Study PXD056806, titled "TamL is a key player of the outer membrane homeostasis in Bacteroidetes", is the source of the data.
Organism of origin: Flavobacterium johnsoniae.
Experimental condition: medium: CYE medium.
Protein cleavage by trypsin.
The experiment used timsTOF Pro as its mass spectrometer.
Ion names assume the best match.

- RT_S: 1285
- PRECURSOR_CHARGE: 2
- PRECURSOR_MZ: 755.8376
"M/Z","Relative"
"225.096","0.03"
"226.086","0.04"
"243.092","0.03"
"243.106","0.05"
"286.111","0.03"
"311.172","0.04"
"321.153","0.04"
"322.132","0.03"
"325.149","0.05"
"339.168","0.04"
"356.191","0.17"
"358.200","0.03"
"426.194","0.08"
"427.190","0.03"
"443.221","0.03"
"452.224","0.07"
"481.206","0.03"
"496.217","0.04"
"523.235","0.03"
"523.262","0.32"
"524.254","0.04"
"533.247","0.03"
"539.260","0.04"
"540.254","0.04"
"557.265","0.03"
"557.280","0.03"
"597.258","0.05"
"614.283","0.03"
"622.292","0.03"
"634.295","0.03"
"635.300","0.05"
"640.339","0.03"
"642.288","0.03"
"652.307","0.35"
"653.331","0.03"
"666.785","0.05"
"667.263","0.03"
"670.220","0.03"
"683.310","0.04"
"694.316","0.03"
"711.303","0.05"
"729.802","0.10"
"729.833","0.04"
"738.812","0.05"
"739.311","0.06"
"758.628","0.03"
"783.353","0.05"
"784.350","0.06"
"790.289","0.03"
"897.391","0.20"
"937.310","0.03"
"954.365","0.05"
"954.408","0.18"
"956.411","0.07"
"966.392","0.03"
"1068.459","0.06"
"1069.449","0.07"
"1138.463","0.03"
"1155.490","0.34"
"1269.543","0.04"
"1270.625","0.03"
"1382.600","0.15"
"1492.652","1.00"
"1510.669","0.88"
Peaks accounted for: b2-H2O 225.096, b2-NH3 226.086, b2 243.106, y2-NH3 321.153, b3-NH3 339.168, b3 356.191, b4-NH3 426.194, b4 443.221, y3 452.224, y4 523.262, b5-H2O 539.260, b5 557.265, b6-NH3 597.258, b6 614.283, y5-H2O 634.295, y5 652.307, y12-NH3++ 683.310, b7-NH3 711.303, y6 783.353, y7 897.391, y8 954.408, y9 1068.459, y10-NH3 1138.463, y10 1155.490, y12 1382.600, parent 1510.669
Sequence: QNLSNGNMEANYR (99%)
Mods: none
Formula: C60H95N21O23S
Matched intensity: 58%
Bonds covered: 10 of 12
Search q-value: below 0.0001
Precursor neutral mass: 1509.661 Da